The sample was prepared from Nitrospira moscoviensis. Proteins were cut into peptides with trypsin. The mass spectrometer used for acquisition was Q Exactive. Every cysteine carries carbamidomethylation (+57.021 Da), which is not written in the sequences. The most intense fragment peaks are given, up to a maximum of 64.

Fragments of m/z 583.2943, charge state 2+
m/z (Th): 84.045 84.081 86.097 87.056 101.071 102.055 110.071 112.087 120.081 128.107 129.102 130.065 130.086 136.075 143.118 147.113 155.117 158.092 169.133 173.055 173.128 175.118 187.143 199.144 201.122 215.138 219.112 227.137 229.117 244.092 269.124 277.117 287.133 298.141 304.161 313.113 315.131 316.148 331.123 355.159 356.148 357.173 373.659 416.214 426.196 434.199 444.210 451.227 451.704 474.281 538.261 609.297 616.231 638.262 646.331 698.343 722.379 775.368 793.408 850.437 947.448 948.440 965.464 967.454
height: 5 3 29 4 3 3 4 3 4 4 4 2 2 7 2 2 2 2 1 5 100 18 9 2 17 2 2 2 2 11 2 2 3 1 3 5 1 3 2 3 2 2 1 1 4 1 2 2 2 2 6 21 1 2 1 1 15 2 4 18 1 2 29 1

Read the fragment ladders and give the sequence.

Charge 2+ and m/z 583.2943 put the neutral mass of the precursor at 1164.574 Da.

Reading from the C-terminal end, the y series starts at water plus a proton (19.018):
y1 175.118: +156.100 = R
y2 304.161: +129.043 = E
y3 451.227: +147.066 = F
y4 538.261: +87.034 = S
y5 609.297: +71.036 = A
y6 722.379: +113.082 = L/I
y(n) 850.437: +128.058 = a gap that fits Q, or A + G (order open)
y(n) 965.464: +115.027 = D
Beyond the last y ion, up to the whole peptide (MH+): 200.12 = a gap that fits L/I + S, or T + V (order open)

b series (read from the N-terminus; start 1.007, a proton):
b2 201.122: +200.115 = a gap that fits L/I + S, or T + V (order open)
b3 316.148: +115.026 = D
b(n) 444.210: +128.062 = a gap that fits Q, or A + G (order open)

From these steps alone: [200.115 Da]D[128.062 Da]LASFER. Each L may be isoleucine.

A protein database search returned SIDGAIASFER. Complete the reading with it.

200.115 = SI (calculated 200.116)
128.062 = GA (calculated 128.059)
The whole peptide comes to 1164.578 Da, against 1164.574 measured.

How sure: near certain, 99%
Assignments: 84.05 [immonium E-H2O]; 86.10 [immonium L/I]; 102.06 [immonium E]; 112.09 [immonium R-NH3]; 120.08 [immonium F]; 158.09 [y1-NH3]; 173.06 [internal DG]; 173.13 [a2]; 175.12 [y1]; 201.12 [b2]; 229.12 [internal ID]; 244.09 [internal DGA]; 277.12 [internal FE]; 287.13 [y2-NH3]; 298.14 [b3-H2O]; 304.16 [y2]; 316.15 [b3]; 355.16 [b4-H2O]; 357.17 [internal IDGA]; 416.21 [a5]; 426.20 [b5-H2O]; 434.20 [y3-NH3]; 444.21 [b5]; 451.23 [y3]; 538.26 [y4]; 609.30 [y5]; 722.38 [y6]; 850.44 [y8]; 947.45 [y9-H2O]; 948.44 [y9-NH3]; 965.46 [y9]